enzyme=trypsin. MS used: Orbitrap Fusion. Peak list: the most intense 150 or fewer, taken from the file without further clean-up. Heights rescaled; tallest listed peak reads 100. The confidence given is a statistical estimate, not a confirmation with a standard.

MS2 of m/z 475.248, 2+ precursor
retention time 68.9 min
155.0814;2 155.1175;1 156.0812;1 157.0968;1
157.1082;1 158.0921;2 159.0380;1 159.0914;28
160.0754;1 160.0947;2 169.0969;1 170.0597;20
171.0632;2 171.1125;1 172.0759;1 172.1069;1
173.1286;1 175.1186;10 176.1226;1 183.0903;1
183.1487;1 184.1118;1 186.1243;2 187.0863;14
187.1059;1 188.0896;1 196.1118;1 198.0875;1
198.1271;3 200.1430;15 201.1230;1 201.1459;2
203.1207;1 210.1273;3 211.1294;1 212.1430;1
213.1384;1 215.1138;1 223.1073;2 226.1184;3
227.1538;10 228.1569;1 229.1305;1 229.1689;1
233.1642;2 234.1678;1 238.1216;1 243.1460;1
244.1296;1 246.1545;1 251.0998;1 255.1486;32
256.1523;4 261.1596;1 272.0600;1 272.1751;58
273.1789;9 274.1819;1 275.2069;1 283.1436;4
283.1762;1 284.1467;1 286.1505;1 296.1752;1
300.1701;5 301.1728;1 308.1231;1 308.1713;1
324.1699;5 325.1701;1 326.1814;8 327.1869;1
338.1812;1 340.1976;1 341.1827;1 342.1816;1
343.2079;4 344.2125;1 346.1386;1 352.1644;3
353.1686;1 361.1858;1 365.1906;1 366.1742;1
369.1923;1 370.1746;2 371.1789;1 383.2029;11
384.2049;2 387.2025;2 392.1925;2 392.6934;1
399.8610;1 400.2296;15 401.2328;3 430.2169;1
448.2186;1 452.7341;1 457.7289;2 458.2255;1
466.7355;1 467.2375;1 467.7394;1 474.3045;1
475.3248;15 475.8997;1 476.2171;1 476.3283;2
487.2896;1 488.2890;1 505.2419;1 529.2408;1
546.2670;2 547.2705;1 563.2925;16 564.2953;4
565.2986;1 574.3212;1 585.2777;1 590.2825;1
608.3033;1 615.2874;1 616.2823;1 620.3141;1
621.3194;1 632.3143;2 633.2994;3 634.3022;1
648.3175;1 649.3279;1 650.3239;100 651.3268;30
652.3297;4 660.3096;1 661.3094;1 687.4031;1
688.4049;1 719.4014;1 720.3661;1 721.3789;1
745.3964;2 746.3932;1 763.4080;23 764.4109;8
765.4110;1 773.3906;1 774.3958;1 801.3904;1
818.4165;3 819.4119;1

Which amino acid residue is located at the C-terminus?
R, that is, arginine.

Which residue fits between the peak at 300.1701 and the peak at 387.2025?
The step is 87.0324; serine (S) has residue mass 87.0320 and matches it.

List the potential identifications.
* WISYGPAR - 99%

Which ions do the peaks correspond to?
175.1186 y1, 246.1545 y2, 343.2079 y3, 400.2296 y4, 563.2925 y5, 650.3239 y6, 763.4080 y7, 300.1701 b2, 387.2025 b3, 157.1082 y1-H2O, 158.0921 y1-NH3, 229.1305 y2-NH3, 326.1814 y3-NH3, 383.2029 y4-NH3, 546.2670 y5-NH3, 632.3143 y6-H2O, 633.2994 y6-NH3, 745.3964 y7-H2O, 369.1923 b3-H2O, 272.1751 a2, 466.7355 precursor-NH3²⁺, 155.0814 int. GP, 169.0969 int. PA, 173.1286 int. IS-CO, 201.1230 int. IS, 223.1073 int. SY-CO, 226.1184 int. GPA, 251.0998 int. SY, 308.1231 int. SYG, 159.0914 imm(W), 160.0947 imm(W) iso1, 176.1226 y1 iso1, 273.1789 a2 iso1, 274.1819 a2 iso2, 301.1728 b2 iso1, 327.1869 y3-NH3 iso1, 344.2125 y3 iso1, 384.2049 y4-NH3 iso1, 401.2328 y4 iso1, 467.2375 precursor-NH3²⁺ iso1, 467.7394 precursor-NH3²⁺ iso2, 547.2705 y5-NH3 iso1, 564.2953 y5 iso1, 565.2986 y5 iso2, 634.3022 y6-NH3 iso1, 651.3268 y6 iso1, 652.3297 y6 iso2, 746.3932 y7-H2O iso1, 764.4109 y7 iso1, 765.4110 y7 iso2

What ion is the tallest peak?
Ion y6 is the peak at m/z 650.3239: the last 6 residues (SYGPAR), charge 1+.

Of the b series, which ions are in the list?
b2 and b3.